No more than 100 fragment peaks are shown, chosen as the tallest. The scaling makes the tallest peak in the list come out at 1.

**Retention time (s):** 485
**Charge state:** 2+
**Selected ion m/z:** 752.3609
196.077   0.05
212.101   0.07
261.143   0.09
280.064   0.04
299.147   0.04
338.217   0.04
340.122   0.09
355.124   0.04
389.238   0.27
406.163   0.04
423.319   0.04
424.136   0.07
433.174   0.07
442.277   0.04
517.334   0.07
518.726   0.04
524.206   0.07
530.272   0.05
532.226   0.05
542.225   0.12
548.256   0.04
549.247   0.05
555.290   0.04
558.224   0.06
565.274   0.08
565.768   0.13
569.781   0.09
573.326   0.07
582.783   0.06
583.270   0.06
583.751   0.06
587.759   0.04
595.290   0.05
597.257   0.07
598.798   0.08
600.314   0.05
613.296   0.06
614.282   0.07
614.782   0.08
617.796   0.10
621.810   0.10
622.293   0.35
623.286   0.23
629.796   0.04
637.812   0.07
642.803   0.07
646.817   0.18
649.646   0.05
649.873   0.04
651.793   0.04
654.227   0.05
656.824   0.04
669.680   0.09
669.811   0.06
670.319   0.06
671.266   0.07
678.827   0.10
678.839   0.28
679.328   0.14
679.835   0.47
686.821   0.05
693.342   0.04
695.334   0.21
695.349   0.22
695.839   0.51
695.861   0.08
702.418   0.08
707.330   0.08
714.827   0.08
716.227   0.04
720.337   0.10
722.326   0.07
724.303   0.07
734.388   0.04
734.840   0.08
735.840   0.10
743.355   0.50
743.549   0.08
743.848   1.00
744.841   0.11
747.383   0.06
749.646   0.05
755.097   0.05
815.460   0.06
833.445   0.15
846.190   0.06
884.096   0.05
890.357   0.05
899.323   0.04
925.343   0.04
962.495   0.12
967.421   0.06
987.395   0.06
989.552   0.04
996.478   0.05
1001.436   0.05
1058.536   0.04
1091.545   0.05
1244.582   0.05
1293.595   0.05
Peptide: NPSNEEMNAKKIE
Posterior probability: 99%
Formula: C61H102N18O24S; Calculated monoisotopic mass: 1502.7035 Da; Error: +2.5 ppm; Source protein: Myosin light chain 1/3, skeletal muscle isoform (Myl1, P05977); Position in protein: 91-103; Organism: Mus musculus; Observed mass: 1502.707 Da; Stretches of unproven order: S3-N4, N8-A9
Identified fragments:
mz,ion
212.101,b2
261.143,y2
389.238,y3
442.277,NAKK internal
517.334,y4
524.206,b5-H2O
542.225,b5
549.247,b10-H2O^2
613.296,b11-H2O^2
622.293,b11^2
637.812,y11-H2O^2
646.817,y11^2
654.227,b6-NH3
670.319,b12-NH3^2
671.266,b6
678.827,b12^2
679.328,b12^2 M+1
686.821,y12-NH3^2
695.334,y12^2
702.418,y6
743.355,parent-H2O^2
743.848,parent-NH3^2
815.460,y7-H2O
833.445,y7
899.323,b8-NH3
962.495,y8
987.395,b9
1091.545,y9

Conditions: The biological source of the sample is Mus musculus. Recorded for this sample: material: muscle; extract: endogenous peptide extract. The spectra come from peptides that were not subjected to protease digestion. Measurements were performed with timsTOF HT as the instrument.